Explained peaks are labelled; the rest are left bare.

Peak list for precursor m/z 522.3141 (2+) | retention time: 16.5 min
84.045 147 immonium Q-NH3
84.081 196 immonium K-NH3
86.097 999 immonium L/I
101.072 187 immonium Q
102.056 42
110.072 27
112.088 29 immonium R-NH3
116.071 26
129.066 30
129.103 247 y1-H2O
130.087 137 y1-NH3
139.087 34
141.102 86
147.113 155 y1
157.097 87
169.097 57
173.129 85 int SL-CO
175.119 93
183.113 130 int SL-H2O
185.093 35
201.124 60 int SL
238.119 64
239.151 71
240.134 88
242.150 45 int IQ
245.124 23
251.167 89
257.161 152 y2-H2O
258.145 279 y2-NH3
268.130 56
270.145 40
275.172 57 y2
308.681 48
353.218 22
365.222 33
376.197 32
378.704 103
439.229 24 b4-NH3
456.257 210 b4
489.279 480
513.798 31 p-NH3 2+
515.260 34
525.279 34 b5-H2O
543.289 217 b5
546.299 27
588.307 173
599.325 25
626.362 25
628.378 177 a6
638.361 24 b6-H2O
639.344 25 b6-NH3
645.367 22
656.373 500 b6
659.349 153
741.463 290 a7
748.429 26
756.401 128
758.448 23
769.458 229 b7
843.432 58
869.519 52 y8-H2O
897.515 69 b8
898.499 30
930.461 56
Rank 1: RAIDSLIQK
Certainty: confident, 99%
Modified residues: none
Elemental formula: C45H82N14O14
Calculated mass: 1042.6135 Da
Precursor mass error: +0.1 ppm
Matched intensity: 66%
Backbone bonds with an ion: 5 of 8
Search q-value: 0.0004
Protein match: Cell division control protein 53 (CDC53, Q12018)
Neutral mass: 1042.614 Da
Stretches of unproven order: R1-D4

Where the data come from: Source species: Saccharomyces cerevisiae. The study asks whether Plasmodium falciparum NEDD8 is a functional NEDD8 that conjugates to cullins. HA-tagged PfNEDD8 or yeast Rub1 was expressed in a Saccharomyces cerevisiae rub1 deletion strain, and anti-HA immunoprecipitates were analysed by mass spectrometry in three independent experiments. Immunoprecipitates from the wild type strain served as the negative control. The peptides result from digestion with trypsin. Acquired on Q Exactive HF with HCD.